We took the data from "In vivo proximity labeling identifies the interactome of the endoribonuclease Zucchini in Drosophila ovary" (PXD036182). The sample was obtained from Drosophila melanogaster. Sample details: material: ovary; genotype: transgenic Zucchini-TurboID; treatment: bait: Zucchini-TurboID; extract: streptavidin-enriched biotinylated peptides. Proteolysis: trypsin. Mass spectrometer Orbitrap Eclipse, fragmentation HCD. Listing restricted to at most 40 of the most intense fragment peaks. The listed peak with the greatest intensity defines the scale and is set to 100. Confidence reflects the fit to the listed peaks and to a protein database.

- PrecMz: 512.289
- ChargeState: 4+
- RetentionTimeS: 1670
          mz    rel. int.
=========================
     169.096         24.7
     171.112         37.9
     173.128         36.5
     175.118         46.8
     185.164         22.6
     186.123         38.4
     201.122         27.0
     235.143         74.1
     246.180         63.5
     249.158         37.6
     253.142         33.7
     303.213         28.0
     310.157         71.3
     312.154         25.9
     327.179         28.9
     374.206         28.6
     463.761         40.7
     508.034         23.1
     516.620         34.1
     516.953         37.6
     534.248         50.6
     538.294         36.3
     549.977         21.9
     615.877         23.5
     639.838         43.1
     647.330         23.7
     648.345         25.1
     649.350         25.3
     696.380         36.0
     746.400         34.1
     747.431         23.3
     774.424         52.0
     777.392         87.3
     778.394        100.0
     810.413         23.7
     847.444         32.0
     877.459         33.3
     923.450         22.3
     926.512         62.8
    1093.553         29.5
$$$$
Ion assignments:
534.248 → y6
923.450 → y9 +NFK
1093.553 → y11 +AV
639.838 → y12 2+ +K(cam)
696.380 → y13 2+ +I
774.424 → y15 2+ +GV
516.620 → y15 3+
186.123 → y2-H2O
312.154 → b3-NH3
538.294 → b6-H2O
516.953 → y15 3+ 13C
Best match: QTVAVGVIK(cam)AVNFKDASGGK
Estimated confidence: toss-up